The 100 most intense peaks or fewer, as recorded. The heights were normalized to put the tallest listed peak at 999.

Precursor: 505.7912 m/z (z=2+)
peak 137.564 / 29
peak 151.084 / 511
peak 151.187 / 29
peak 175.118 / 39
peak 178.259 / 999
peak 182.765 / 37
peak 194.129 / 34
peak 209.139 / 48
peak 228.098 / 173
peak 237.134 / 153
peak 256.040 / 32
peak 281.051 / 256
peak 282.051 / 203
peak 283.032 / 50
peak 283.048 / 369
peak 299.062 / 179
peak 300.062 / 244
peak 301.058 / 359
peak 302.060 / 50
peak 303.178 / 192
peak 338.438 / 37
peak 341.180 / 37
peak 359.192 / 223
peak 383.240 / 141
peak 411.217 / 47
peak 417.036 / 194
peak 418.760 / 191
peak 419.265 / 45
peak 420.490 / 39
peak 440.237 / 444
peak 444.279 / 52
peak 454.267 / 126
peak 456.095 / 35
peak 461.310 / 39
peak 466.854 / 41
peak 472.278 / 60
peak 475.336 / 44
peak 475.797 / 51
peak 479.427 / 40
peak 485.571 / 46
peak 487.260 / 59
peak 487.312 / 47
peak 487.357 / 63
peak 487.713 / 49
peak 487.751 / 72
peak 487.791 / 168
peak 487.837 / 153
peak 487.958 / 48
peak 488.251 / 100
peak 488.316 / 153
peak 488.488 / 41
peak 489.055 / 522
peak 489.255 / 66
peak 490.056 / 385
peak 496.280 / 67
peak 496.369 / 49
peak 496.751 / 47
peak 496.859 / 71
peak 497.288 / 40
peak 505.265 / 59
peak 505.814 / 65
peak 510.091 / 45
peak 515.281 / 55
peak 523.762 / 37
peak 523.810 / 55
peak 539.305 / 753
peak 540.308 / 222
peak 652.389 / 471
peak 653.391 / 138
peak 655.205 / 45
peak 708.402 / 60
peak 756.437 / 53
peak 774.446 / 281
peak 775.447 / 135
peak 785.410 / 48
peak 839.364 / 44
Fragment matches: y1 (175.118) | b3-H2O (228.098) | y2 (303.178) | b4-H2O (341.180) | b4 (359.192) | y6^2+ (383.240) | y7^2+ (418.760) | y7^2+ iso1 (419.265) | y3 (440.237) | a5 (444.279) | b5-H2O (454.267) | b5 (472.278) | y4 (539.305) | y4 iso1 (540.308) | y5 (652.389) | y5 iso1 (653.391) | b7 (708.402)
Sequence: SSALIVHQR
Estimated confidence: firm
Mods: none
Theoretical neutral mass: 1009.5669 Da
Precursor error: +1.0 ppm
Explained intensity: 32%
Backbone bonds with an ion: 7 of 8
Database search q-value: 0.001
Order taken from the database: none

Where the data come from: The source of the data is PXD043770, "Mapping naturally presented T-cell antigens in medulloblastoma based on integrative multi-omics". Sample origin: Homo sapiens. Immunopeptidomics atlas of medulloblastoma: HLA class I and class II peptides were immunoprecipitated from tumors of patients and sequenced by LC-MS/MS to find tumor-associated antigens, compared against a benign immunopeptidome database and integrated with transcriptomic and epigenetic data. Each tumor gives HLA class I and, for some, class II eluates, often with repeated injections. The sample: material: brain tumor tissue; clinical group: medulloblastoma; extract: HLA class I immunoprecipitation (W6/32). The peptides were not produced by a protease digestion step. Which instrument and fragmentation? Orbitrap Fusion Lumos and CID.